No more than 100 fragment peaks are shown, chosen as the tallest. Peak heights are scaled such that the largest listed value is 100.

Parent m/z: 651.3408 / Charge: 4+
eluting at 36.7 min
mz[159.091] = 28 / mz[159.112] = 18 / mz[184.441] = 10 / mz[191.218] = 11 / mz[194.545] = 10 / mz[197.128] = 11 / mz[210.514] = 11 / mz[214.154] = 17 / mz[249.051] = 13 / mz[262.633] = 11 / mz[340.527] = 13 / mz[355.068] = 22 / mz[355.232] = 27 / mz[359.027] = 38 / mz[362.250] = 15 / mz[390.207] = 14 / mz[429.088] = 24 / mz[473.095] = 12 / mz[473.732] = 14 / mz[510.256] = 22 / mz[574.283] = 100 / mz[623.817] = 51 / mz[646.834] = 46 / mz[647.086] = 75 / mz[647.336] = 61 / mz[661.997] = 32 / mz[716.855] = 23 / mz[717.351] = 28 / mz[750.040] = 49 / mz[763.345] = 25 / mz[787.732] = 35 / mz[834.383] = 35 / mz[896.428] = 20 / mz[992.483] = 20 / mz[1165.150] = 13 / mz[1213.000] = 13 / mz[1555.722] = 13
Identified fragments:
390.207: y4
763.345: y8
834.383: y9
510.256: y11^2
574.283: y13^2
623.817: y14^2
716.855: y15^2
750.040: y23^3
787.732: y24^3
355.232: b3
214.154: a2
646.834: parent-H2O^4
647.086: parent-NH3^4
159.091: imm W
647.336: parent-NH3^4 iso1
717.351: y15^2 iso1
Interpretation: QLLVETKGTEAWVGAGKAANGMASGR [very likely]
Modifications: none
Molecular formula: C111H184N34O36S
Monoisotopic mass: 2601.3333 Da
Bond coverage: 9 of 25
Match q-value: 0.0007
From protein: Fatty acid synthase (MSMEI_4637, I7GCU8)
Organism: Mycolicibacterium smegmatis

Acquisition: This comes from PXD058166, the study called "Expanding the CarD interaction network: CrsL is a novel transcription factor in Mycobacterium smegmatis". Sample from Mycolicibacterium smegmatis. Recorded for this sample: material: cells; genotype: wild type (untagged); time: exponential phase (6 h); medium: Middlebrook 7H9 with 0.2% glycerol and 0.05% Tween 80; extract: anti-FLAG immunoprecipitation eluate. The digest was prepared with trypsin. These are HCD spectra acquired on Orbitrap Fusion Lumos.